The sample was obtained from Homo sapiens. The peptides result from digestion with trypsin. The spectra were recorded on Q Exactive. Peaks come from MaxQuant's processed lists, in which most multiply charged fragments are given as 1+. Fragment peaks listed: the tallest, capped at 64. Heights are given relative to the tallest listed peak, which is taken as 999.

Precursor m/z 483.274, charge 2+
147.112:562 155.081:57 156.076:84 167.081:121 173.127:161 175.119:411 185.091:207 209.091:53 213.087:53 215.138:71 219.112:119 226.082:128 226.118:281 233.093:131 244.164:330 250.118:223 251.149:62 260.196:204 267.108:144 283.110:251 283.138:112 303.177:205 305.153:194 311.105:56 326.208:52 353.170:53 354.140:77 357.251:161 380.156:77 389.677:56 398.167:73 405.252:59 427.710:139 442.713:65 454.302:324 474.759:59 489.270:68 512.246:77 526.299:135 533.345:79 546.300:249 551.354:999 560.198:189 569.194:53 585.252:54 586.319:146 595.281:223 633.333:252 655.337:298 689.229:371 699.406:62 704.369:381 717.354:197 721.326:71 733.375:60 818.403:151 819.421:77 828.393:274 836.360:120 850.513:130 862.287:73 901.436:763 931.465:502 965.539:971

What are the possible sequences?
DGNKPPPLK (0.99)

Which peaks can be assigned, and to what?
  147.112 y1
  260.196 y2
  305.153 b6^2+
  357.251 y3
  398.167 b4-17
  405.252 int PPPL
  454.302 y4
  474.759 prec-17^2+
  512.246 b5
  551.354 y5
  850.513 y8
  965.539 prec